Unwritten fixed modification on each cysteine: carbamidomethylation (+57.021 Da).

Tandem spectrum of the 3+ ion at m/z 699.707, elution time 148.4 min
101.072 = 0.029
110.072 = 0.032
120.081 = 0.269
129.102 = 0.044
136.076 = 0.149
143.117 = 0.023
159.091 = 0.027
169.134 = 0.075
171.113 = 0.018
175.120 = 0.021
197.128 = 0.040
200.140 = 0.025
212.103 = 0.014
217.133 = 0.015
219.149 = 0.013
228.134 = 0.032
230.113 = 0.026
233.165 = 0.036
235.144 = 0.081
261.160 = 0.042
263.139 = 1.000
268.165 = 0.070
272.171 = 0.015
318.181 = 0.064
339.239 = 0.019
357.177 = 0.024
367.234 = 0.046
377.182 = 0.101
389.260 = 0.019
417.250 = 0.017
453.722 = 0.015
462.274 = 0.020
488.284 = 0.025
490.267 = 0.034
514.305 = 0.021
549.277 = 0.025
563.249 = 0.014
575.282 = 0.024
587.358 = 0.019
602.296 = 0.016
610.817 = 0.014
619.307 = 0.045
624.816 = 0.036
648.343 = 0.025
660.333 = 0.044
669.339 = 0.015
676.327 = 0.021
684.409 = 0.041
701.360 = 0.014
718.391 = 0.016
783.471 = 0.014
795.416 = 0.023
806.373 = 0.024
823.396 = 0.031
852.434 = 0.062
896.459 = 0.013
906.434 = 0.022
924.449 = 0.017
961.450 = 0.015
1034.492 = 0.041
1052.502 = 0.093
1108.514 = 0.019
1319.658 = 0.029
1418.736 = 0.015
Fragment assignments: 263.139 [b2 +YV] | 377.182 [b3 +N] | 490.267 [b4 +L] | 619.307 [b5 +E] | 676.327 [b6 +G] | 823.396 [b7 +F] | 924.449 [b8 +T] | 1052.502 [b9 +Q] | 1319.658 [b12 +PVA] | 1418.736 [b13 +V] | 806.373 [b7-NH3] | 906.434 [b8-H2O] | 1034.492 [b9-H2O] | 235.144 [a2] | 143.117 [VA-CO internal] | 169.134 [PV-CO internal] | 171.113 [VA internal] | 197.128 [PV internal] | 200.140 [NL-CO internal] | 212.103 [TQ-H2O internal] | 228.134 [NL internal] | 230.113 [TQ internal] | 233.165 [FL-CO internal] | 261.160 [FL internal] | 268.165 [PVA internal] | 318.181 [AVF internal] | 357.177 [NLE internal] | 367.234 [PVAV internal] | 417.250 [VAVF internal] | 514.305 [PVAVF internal] | 101.072 [immonium Q] | 120.081 [immonium F] | 136.076 [immonium Y]
Hits: {"YVNLEGFTQPVAVFLGVPF": "99%"}
Modifications: none; Chemical formula: C103H149N21O26; Calculated mass: 2096.0983 Da; Bonds covered: 10 of 18; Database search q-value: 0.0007; Protein: Carboxylesterase 1D (Ces1d, Q8VCT4); Location: 37-55; Taxon: Mus musculus; Precursor neutral mass: 2096.099 Da; Residues the ladder does not order: Y1-V2, P10-A12, F14-F19

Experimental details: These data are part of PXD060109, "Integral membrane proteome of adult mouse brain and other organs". Source organism: Mus musculus. The sample: genotype: wild type; material: kidney; extract: integral membrane fraction (carbonate-extracted); time: adult. Proteins were digested with trypsin.